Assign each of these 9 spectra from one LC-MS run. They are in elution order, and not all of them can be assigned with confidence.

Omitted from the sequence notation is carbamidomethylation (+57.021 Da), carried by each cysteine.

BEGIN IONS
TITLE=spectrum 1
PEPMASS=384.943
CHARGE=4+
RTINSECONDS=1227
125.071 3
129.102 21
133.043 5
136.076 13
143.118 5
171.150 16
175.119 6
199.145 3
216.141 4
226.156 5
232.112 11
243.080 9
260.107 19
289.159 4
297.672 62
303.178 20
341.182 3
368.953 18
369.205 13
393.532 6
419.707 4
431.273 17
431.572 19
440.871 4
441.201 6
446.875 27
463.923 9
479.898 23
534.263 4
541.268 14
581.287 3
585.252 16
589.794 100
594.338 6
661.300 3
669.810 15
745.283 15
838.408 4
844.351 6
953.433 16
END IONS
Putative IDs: {"VVCPKDEDYKQR": "confident"}
Bond coverage: 10 of 11
Organism: Homo sapiens
Residues the ladder does not order: E7-D8
Peaks accounted for: 175.119: y1, 303.178: y2, 431.273: y3, 216.141: y3^2+, 594.338: y4, 297.672: y4^2+, 838.408: y6, 419.707: y6^2+, 953.433: y7, 541.268: y8^2+, 589.794: y9^2+, 393.532: y9^3+, 669.810: y10^2+, 446.875: y10^3+, 479.898: y11^3+, 199.145: b2, 289.159: y4-NH3^2+, 581.287: y9-NH3^2+, 661.300: y10-NH3^2+, 171.150: a2, 226.156: int. PK, 232.112: int. VC-CO, 260.107: int. VC, 341.182: int. PKD, 585.252: int. PKDED, 133.043: C(cam) immonium, 136.076: Y immonium

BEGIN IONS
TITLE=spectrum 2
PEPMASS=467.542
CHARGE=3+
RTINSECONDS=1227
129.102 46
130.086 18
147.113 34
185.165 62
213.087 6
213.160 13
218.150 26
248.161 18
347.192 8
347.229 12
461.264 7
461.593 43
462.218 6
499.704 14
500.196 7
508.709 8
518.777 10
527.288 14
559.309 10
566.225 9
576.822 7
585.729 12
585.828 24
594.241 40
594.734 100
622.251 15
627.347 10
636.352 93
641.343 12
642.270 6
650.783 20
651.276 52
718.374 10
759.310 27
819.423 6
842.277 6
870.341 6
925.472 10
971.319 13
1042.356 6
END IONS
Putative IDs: {"VLGDQ[Deamidated]QHCDEAK": "tentative", "VLGDQQ[Deamidated]HCDEAK": "tentative"}
Organism: Homo sapiens
Peaks accounted for (best match): 147.113: y1, 218.150: y2, 347.192: y3, 462.218: y4, 622.251: y5, 759.310: y6, 508.709: y8^2+, 566.225: y9^2+, 594.734: y10^2+, 651.276: y11^2+, 213.160: b2, 129.102: y1-H2O, 130.086: y1-NH3, 870.341: y7-NH3, 499.704: y8-H2O^2+, 500.196: y8-NH3^2+, 585.729: y10-H2O^2+, 642.270: y11-H2O^2+, 185.165: a2

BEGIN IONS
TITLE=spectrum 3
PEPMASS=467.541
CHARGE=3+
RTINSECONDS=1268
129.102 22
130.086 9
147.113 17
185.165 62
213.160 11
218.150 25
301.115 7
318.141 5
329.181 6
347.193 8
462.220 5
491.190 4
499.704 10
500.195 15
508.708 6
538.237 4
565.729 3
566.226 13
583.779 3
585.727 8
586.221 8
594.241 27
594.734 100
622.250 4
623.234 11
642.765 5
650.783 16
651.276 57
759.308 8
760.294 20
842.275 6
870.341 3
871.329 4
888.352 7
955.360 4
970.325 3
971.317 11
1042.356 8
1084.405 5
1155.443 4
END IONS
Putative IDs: {"VLGDQQ[Deamidated]HCDEAK": "fairly confident"}
Bond coverage: 11 of 11
Organism: Homo sapiens
Residues the ladder does not order: none
Peaks accounted for: 147.113: y1, 218.150: y2, 347.193: y3, 462.220: y4, 622.250: y5, 759.308: y6, 888.352: y7, 508.708: y8^2+, 566.226: y9^2+, 594.734: y10^2+, 651.276: y11^2+, 213.160: b2, 129.102: y1-H2O, 130.086: y1-NH3, 329.181: y3-H2O, 870.341: y7-H2O, 871.329: y7-NH3, 499.704: y8-H2O^2+, 500.195: y8-NH3^2+, 585.727: y10-H2O^2+, 586.221: y10-NH3^2+, 642.765: y11-NH3^2+, 185.165: a2, 301.115: int. GDQ

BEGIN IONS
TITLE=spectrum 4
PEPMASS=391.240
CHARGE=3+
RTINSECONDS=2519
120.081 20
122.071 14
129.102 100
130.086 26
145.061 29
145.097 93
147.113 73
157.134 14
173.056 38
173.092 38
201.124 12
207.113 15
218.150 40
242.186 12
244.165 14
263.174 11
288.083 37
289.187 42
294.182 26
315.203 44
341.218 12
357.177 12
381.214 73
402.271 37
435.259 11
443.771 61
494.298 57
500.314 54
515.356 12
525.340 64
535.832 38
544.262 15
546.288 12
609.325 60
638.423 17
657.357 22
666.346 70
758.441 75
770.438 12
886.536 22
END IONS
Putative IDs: {"TALKDQLLAAK": "confident"}
Bond coverage: 9 of 10
Organism: Homo sapiens
Residues the ladder does not order: D5-Q6
Peaks accounted for: 147.113: y1, 218.150: y2, 289.187: y3, 145.097: y3^2+, 402.271: y4, 515.356: y5, 758.441: y7, 886.536: y8, 443.771: y8^2+, 500.314: y9^2+, 535.832: y10^2+, 173.092: b2, 657.357: b6, 770.438: b7, 129.102: y1-H2O, 130.086: y1-NH3, 201.124: y2-NH3, 435.259: y8-NH3^2+, 242.186: int. LK, 357.177: int. DQL

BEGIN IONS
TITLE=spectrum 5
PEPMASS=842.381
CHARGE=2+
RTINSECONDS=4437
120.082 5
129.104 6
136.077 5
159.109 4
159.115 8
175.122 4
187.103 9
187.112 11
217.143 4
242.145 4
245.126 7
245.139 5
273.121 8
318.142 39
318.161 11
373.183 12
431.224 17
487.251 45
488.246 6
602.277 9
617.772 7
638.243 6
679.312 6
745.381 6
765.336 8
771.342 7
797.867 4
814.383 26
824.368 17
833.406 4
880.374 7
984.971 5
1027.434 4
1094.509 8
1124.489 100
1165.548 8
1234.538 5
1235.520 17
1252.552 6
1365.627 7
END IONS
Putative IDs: {"SVMLQPFDYDPNEK at M+1": "fairly confident"}
Bond coverage: 8 of 13
Residues the ladder does not order: S1-M3, P11-K14
Peaks accounted for: 487.251: y4, 602.277: y5, 765.336: y6, 880.374: y7, 1027.434: y8, 1124.489: y9, 1252.552: y10, 1365.627: y11, 129.104: y1-H2O, 1234.538: y10-H2O, 1235.520: y10-NH3, 617.772: y10-H2O^2+, 159.115: a2, 245.126: int. PF, 373.183: int. QPF, 638.243: int. PFDYD, 120.082: F immonium, 136.077: Y immonium

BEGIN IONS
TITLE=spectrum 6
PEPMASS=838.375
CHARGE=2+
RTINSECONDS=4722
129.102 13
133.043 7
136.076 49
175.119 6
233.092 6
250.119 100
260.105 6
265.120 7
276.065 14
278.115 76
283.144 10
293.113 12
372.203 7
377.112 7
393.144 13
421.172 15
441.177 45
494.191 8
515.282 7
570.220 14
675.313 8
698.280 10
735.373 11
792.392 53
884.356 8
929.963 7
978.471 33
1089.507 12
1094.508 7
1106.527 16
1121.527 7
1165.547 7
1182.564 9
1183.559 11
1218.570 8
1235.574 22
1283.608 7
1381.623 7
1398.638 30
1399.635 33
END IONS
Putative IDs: {"NYYEQWGKLTDCV": "confident"}
Bond coverage: 9 of 12
Organism: Homo sapiens
Residues the ladder does not order: N1-Y2, K8-L9, C12-V13
Peaks accounted for: 393.144: y3, 494.191: y4, 735.373: y6, 792.392: y7, 978.471: y8, 1106.527: y9, 1235.574: y10, 278.115: b2, 441.177: b3, 570.220: b4, 698.280: b5, 884.356: b6, 1182.564: b9, 1283.608: b10, 1398.638: b11, 1089.507: y9-NH3, 260.105: b2-H2O, 250.119: a2, 265.120: int. YE-CO, 276.065: int. DC, 293.113: int. YE, 372.203: int. WGK, 377.112: int. TDC, 421.172: int. YEQ, 133.043: C(cam) immonium, 136.076: Y immonium, 1183.559: b9 isotope, 1399.635: b11 isotope

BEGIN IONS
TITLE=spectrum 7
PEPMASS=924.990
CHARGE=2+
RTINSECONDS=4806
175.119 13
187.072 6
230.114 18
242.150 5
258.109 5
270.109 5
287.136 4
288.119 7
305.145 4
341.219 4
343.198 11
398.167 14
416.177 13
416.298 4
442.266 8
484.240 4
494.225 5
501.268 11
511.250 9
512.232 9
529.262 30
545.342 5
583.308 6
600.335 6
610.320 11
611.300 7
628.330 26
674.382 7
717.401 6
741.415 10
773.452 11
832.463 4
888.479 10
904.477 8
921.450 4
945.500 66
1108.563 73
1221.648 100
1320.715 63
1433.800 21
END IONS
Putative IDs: {"GETQLVLYGDVEELKR": "confident"}
Bond coverage: 13 of 15
Organism: Homo sapiens
Residues the ladder does not order: G1-E2, L14-K15
Peaks accounted for: 175.119: y1, 416.298: y3, 545.342: y4, 674.382: y5, 773.452: y6, 888.479: y7, 945.500: y8, 1108.563: y9, 1221.648: y10, 1320.715: y11, 1433.800: y12, 717.401: y12^2+, 187.072: b2, 288.119: b3, 416.177: b4, 529.262: b5, 628.330: b6, 741.415: b7, 904.477: b8, 270.109: b3-H2O, 398.167: b4-H2O, 511.250: b5-H2O, 512.232: b5-NH3, 610.320: b6-H2O, 611.300: b6-NH3, 501.268: a5, 600.335: a6, 230.114: int. TQ, 242.150: int. QL, 341.219: int. QLV, 343.198: int. TQL, 442.266: int. TQLV

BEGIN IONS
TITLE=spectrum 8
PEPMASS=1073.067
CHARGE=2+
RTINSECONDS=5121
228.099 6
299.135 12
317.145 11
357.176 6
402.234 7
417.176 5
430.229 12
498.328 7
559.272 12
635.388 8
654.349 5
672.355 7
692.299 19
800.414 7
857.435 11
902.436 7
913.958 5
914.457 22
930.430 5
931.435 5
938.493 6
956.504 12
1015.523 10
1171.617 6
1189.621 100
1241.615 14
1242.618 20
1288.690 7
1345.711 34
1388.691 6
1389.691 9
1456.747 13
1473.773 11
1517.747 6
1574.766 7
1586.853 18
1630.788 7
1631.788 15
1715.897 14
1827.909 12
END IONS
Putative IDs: {"TTNIELQGVPNDEVHPLLGV": "fairly confident"}
Bond coverage: 9 of 19
Organism: Homo sapiens
Residues the ladder does not order: T1-N3, P10-V14, P16-V20
Peaks accounted for: 498.328: y5, 635.388: y6, 1189.621: y11, 1288.690: y12, 1345.711: y13, 1473.773: y14, 1586.853: y15, 1715.897: y16, 317.145: b3, 430.229: b4, 559.272: b5, 672.355: b6, 800.414: b7, 857.435: b8, 956.504: b9, 1171.617: y11-H2O, 1456.747: y14-NH3, 299.135: b3-H2O, 654.349: b6-H2O, 938.493: b9-H2O, 402.234: a4, 357.176: int. NIE, 692.299: int. PNDEVH

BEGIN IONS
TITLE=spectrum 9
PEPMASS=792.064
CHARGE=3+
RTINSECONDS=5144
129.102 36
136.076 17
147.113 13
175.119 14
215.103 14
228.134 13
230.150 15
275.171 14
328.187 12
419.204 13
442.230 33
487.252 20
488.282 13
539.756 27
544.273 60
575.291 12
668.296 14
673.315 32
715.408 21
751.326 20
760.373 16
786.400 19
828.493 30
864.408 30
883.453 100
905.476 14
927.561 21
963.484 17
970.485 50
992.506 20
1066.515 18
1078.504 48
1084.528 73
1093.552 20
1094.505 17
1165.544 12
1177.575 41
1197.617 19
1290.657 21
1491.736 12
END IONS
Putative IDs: {"TKDGYADIVDVLNSPLEGPDQK": "confident"}
Bond coverage: 15 of 21
Residues the ladder does not order: T1-K2, D3-D7, P19-D20
Peaks accounted for: 147.113: y1, 275.171: y2, 487.252: y4, 544.273: y5, 673.315: y6, 786.400: y7, 883.453: y8, 442.230: y8^2+, 970.485: y9, 1084.528: y10, 1197.617: y11, 230.150: b2, 751.326: b7, 864.408: b8, 963.484: b9, 1078.504: b10, 539.756: b10^2+, 1177.575: b11, 1290.657: b12, 1491.736: b14, 129.102: y1-H2O, 1066.515: y10-H2O, 215.103: int. VD, 228.134: int. LN, 328.187: int. DIV, 136.076: Y immonium

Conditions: Species: Homo sapiens. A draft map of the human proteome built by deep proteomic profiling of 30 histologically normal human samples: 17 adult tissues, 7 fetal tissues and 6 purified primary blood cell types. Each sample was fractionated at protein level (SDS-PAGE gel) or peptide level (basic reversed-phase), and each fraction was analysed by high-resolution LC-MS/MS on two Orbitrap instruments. Fragmentation = HCD.